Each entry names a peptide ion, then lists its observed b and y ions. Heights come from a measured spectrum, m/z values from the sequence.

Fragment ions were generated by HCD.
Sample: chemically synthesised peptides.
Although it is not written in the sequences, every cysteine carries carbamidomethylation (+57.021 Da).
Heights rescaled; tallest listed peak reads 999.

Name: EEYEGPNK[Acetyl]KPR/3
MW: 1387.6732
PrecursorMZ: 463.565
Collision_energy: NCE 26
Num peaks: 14
175.119 10 y1
259.092 40 b2
272.172 90 y2
342.711 20 y5(2+)
391.238 150 y6(2+)
400.267 50 y3
419.748 999 y7(2+)
484.270 320 y8(2+)
565.801 380 y9(2+)
570.372 30 y4
630.323 20 y10(2+)
684.415 30 y5
781.468 10 y6
838.489 40 y7

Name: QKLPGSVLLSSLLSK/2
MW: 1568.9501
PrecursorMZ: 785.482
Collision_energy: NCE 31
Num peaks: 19
147.113 50 y1
234.145 100 y2
257.161 180 b2
347.229 50 y3
370.245 819 b3
460.313 20 y4
480.310 10 y9(2+)
547.345 50 y5
600.864 200 y12(2+)
634.377 100 y6
657.406 110 y13(2+)
721.453 20 y14(2+)
747.461 90 y7
860.545 100 y8
959.614 40 y9
1046.646 30 y10
1103.667 80 y11
1200.720 999 y12
1313.804 180 y13

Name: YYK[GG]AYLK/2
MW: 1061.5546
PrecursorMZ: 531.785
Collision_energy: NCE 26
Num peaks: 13
147.113 240 y1
260.197 110 y2
327.134 160 b2
368.721 40 y5(2+)
423.260 110 y3
450.253 190 y6(2+)
494.297 260 y4
569.272 160 b3
640.309 50 b4
736.435 999 y5
803.372 80 b5
899.499 400 y6
916.456 120 b6

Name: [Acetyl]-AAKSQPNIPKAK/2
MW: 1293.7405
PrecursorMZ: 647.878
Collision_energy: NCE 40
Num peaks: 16
147.113 130 y1
185.092 60 b2
218.150 390 y2
313.187 50 b3
346.245 130 y3
400.219 130 b4
443.298 999 y4
528.278 100 b5
555.835 10 y10(2+)
556.382 50 y5
670.425 20 y6
739.373 50 b7
767.477 220 y7
852.457 20 b8
982.568 80 y9
1110.663 10 y10

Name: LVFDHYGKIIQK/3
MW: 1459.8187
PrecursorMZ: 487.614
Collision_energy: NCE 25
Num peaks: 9
147.113 20 y1
213.160 130 b2
275.171 10 y2
493.793 100 y8(2+)
551.306 50 y9(2+)
624.840 999 y10(2+)
674.375 260 y11(2+)
686.456 30 y6
849.519 20 y7

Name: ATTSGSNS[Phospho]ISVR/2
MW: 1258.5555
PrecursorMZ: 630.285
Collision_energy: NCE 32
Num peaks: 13
173.092 519 b2
175.119 589 y1
274.187 200 y2
361.219 999 y3
421.692 120 y7(2+)
474.303 360 y4
493.719 220 y9(2+)
544.243 270 y10(2+)
641.302 210 y5
842.377 420 y7
899.398 929 y8
986.430 829 y9
1087.478 470 y10

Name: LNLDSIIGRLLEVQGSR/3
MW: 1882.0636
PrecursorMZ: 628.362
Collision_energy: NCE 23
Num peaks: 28
228.134 509 b2
273.653 10 y5(2+)
319.172 70 y3
341.218 120 b3
447.231 70 y4
456.245 60 b4
491.788 50 b9(2+)
529.309 20 y9(2+)
543.277 30 b5
546.299 80 y5
548.330 70 b10(2+)
557.820 260 y10(2+)
604.872 60 b11(2+)
614.362 370 y11(2+)
656.361 40 b6
669.393 60 b12(2+)
670.904 140 y12(2+)
675.342 160 y6
714.420 400 y13(2+)
718.927 30 b13(2+)
769.445 20 b7
771.934 659 y14(2+)
782.956 30 b14(2+)
788.426 50 y7
828.476 999 y15(2+)
885.497 270 y16(2+)
901.510 10 y8
1095.652 20 b10

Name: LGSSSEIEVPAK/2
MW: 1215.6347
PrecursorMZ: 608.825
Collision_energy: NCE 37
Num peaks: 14
147.113 140 y1
171.113 230 b2
218.150 100 y2
258.145 60 b3
315.203 999 y3
414.271 190 y4
543.314 110 y5
561.251 20 b6
656.398 130 y6
785.440 60 y7
872.472 80 y8
959.504 40 y9
1046.536 30 y10
1103.558 70 y11

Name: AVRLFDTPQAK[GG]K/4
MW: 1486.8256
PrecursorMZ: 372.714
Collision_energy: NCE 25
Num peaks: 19
147.113 90 y1
164.111 60 b3(2+)
171.113 90 b2
327.214 200 b3
343.203 999 y5(2+)
351.700 80 b6(2+)
389.251 160 y2
393.727 130 y6(2+)
402.224 130 b7(2+)
440.298 170 b4
447.914 50 b11(3+)
450.751 30 b8(2+)
460.288 480 y3
587.366 130 b5
588.346 230 y4
685.399 380 y5
702.393 559 b6
786.447 40 y6
803.441 310 b7

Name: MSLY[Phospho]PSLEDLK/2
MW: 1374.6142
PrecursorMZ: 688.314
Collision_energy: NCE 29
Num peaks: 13
147.113 160 y1
219.080 80 b2
260.197 120 y2
332.164 80 b3
375.224 110 y3
504.266 40 y4
575.194 250 b4
579.278 220 y9(2+)
622.794 150 y10(2+)
801.435 999 y7
1044.465 320 y8
1157.549 140 y9
1244.581 160 y10

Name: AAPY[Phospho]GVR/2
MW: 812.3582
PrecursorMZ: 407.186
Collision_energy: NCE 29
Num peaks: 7
143.081 50 b2
175.119 40 y1
331.209 40 y3
336.149 999 y5(2+)
371.668 30 y6(2+)
574.238 90 y4
671.291 240 y5